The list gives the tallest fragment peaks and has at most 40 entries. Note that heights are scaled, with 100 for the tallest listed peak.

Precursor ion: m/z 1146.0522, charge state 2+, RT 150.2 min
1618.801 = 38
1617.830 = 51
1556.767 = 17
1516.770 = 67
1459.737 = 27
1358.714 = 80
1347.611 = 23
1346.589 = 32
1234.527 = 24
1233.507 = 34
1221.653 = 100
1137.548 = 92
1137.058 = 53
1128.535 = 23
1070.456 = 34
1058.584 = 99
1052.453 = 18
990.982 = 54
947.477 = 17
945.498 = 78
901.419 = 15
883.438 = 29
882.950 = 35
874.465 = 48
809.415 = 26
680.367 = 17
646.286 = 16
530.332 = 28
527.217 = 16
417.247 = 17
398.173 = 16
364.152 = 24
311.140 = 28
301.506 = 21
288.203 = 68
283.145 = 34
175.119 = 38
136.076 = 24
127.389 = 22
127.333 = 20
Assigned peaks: 175.119 [y1], 288.203 [y2], 417.247 [y3], 530.332 [y4], 874.465 [y7], 945.498 [y8], 1058.584 [y9], 1221.653 [y10], 1358.714 [y11], 1459.737 [y12], 1516.770 [y13], 1617.830 [y14], 809.415 [y14(2+)], 882.950 [y15(2+)], 947.477 [y16(2+)], 990.982 [y17(2+)], 311.140 [b2], 398.173 [b3], 527.217 [b4], 1070.456 [b9], 1233.507 [b10], 1346.589 [b11], 1052.453 [b9-H2O], 283.145 [a2], 1137.058 [parent-H2O(2+)], 1137.548 [parent-NH3(2+)], 364.152 [internal-FSE], 136.076 [Imm-Y]
Suggested sequence: YFSEFTGTHYLANTELEIR (0.99)
Molecular formula: C105H151N25O33
Monoisotopic mass: 2290.0906 Da
Precursor mass error: -0.3 ppm
Intensity explained: 82%
Bonds covered: 15 of 18
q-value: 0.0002
Source protein: F-box protein 21 (FBXO21, A0A8V0X7T4)
Taxon: Gallus gallus
Residues whose order the peaks leave open: Y1-F2, N13-E15

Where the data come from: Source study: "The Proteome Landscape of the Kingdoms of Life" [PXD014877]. The digestion used trypsin. For these measurements the instrument was Q Exactive and fragmentation was done by HCD.